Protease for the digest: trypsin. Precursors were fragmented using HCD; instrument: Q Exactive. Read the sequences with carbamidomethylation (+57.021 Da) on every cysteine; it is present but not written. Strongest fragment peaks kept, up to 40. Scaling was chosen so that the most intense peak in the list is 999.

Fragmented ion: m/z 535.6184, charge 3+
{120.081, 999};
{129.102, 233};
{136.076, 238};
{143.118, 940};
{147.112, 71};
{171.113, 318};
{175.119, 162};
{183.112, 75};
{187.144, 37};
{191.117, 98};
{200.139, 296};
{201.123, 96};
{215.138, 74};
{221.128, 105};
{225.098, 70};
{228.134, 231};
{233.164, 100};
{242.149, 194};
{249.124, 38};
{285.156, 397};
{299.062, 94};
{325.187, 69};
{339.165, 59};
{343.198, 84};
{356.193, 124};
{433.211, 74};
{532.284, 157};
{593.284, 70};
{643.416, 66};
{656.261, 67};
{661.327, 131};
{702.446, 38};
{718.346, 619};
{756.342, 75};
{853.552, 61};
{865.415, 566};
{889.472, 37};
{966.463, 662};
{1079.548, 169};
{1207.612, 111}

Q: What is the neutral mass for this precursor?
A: Neutral mass: 1603.833 Da; formula: (m/z − 1.00728) × 3.

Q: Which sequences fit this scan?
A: GLNLGAITFGEK[GG]DR (high)

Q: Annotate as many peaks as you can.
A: 120.081 [F immonium]; 143.118 [a2]; 966.463 [y7]; 718.346 [y5]; 865.415 [y6]; 285.156 [b3]; 171.113 [b2]; 200.139 [int LN-CO]; 228.134 [int LN]; 242.149 [int LGA]; 1079.548 [y8]; 175.119 [y1]; 532.284 [y3]; 661.327 [y4]; 356.193 [int NLGA]; 1207.612 [y10]; 221.128 [int TF-CO]; 343.198 [int GAIT]; 433.211 [y6++]; 215.138 [int IT]; 249.124 [int TF]; 187.144 [int IT-CO]

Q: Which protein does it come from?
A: Schlafen family member 2 (Slfn2, Q9Z0I6), residues 45 to 58.